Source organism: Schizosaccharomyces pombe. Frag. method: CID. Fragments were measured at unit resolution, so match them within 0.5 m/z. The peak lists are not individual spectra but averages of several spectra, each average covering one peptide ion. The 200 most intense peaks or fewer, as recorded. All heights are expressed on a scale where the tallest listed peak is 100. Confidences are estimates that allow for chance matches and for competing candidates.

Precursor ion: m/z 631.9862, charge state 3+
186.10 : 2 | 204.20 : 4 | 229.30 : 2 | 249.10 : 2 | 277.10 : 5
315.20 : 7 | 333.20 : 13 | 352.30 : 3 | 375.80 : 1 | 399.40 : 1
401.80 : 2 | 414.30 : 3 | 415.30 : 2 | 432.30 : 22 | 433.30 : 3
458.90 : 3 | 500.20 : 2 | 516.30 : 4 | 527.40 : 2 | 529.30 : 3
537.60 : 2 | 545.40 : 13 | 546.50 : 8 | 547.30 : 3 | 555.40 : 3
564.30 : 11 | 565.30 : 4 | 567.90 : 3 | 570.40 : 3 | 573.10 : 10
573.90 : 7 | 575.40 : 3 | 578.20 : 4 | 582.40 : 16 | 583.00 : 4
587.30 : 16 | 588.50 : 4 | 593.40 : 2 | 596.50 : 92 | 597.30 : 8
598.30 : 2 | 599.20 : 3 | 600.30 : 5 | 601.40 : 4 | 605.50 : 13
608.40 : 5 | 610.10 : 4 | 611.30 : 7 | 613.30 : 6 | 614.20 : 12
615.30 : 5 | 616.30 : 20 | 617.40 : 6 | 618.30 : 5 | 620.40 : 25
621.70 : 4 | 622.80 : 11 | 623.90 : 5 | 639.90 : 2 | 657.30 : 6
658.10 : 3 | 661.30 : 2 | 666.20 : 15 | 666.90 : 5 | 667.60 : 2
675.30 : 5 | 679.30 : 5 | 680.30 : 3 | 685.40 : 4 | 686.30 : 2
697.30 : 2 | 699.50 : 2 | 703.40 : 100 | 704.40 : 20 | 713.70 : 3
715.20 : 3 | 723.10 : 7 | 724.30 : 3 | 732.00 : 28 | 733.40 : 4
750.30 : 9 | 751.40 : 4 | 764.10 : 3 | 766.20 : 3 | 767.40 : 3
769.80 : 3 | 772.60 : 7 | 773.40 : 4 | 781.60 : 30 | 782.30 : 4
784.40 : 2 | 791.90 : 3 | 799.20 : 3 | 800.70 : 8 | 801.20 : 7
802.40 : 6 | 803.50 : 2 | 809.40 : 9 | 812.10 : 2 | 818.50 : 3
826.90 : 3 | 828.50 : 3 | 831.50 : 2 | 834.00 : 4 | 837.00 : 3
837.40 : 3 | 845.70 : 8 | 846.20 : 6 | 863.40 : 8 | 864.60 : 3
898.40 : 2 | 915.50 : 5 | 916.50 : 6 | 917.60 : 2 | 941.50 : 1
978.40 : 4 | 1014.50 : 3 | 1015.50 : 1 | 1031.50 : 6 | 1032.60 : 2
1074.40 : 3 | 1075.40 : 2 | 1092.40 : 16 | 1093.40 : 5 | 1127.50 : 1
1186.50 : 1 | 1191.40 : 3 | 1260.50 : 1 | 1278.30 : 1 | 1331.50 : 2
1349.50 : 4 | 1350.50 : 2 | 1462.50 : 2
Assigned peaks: y_2 = 204.20, b_2 = 277.10, y_3-H2O = 315.20, y_3 = 333.20, y_4 = 432.30, y_4+i = 433.30, y_9²⁺ = 458.90, y_10²⁺ = 516.30, y_5 = 545.40, b_5 = 564.30, b_5+i = 565.30, y_11²⁺ = 573.10, b_11-H2O²⁺ = 587.30, b_11²⁺ = 596.50, y_12²⁺ = 608.40, y_6 = 616.30, y_6+i = 617.40, y_13²⁺ or b_13-H2O²⁺ = 666.20, b_6 = 679.30, b_6+i = 680.30, y_7-H2O = 685.40, y_7 = 703.40, y_7+i = 704.40, b_14²⁺ = 732.00, b_7 = 750.30, b_7+i = 751.40, b_15²⁺ = 781.60, y_16²⁺ = 809.40, b_16²⁺ = 845.70, b_8 = 863.40, b_8+i = 864.60, y_9 = 916.50, y_9+i = 917.60, b_9 = 978.40, y_10 = 1031.50, y_10+i = 1032.60, b_10 = 1092.40, b_10+i = 1093.40
ID: FESTVDALDNVSALVEGK [99%]
Mods: none
Molecular formula: C82H132N20O31
Monoisotopic mass: 1892.9367 Da
Cleavages seen: 13 of 17
From protein: Nucleolar protein 58 (nop58, Q9P7S7)
Residues: 49-66
Organism: Schizosaccharomyces pombe